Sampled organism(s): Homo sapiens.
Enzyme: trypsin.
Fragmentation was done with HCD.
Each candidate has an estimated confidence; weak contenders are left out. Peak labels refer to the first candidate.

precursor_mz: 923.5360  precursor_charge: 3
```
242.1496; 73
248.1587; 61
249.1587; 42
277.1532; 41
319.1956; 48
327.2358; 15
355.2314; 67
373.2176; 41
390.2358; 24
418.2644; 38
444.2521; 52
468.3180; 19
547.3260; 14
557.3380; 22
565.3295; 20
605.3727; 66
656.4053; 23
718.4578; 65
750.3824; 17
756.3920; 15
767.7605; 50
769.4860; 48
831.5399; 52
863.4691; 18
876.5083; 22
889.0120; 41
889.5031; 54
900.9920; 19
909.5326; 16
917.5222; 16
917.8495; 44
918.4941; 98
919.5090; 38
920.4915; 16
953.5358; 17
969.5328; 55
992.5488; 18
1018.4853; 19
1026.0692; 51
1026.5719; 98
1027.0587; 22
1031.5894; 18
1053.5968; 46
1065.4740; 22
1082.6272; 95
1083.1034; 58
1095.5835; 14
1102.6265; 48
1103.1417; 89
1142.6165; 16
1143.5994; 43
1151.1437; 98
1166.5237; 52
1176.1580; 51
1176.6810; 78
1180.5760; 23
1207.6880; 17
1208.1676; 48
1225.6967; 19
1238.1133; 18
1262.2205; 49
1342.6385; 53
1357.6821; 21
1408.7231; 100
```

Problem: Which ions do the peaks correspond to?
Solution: 248.1587 y2 +TK | 319.1956 y3 +A | 418.2644 y4 +V | 565.3295 y5 +F | 900.9920 y16 2+ | 969.5328 y17 2+ +H | 1026.0692 y18 2+ +L | 1151.1437 y20 2+ +HL | 1207.6880 y21 2+ +L | 242.1496 b3 +AAV | 355.2314 b4 +L | 468.3180 b5 +L | 605.3727 b6 +H | 718.4578 b7 +L | 831.5399 b8 +L | 1082.6272 b10 +HN | 889.0120 b16 2+ | 1102.6265 b20 2+ | 1176.1580 b21 2+ +F | 1225.6967 b22 2+ +V | 547.3260 y5-H2O | 1142.6165 y20-NH3 2+ | 327.2358 a4 | 917.5222 precursor-H2O 3+ | 917.8495 precursor-NH3 3+ | 1026.5719 y18 2+ iso1

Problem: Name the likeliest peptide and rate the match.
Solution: AAVLLHLLHNVVRPQDQTVVFVATK (confident, 99%)

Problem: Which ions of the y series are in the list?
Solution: y2, y3, y4, y5, y16, y17, y18, y20 and y21.

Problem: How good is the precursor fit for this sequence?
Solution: Expected m/z 923.5360; deviation 0.0 ppm.

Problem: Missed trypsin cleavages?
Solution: None present.

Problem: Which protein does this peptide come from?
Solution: ATP-dependent RNA helicase DDX54 (DDX54, Q8TDD1), residues 324 to 348.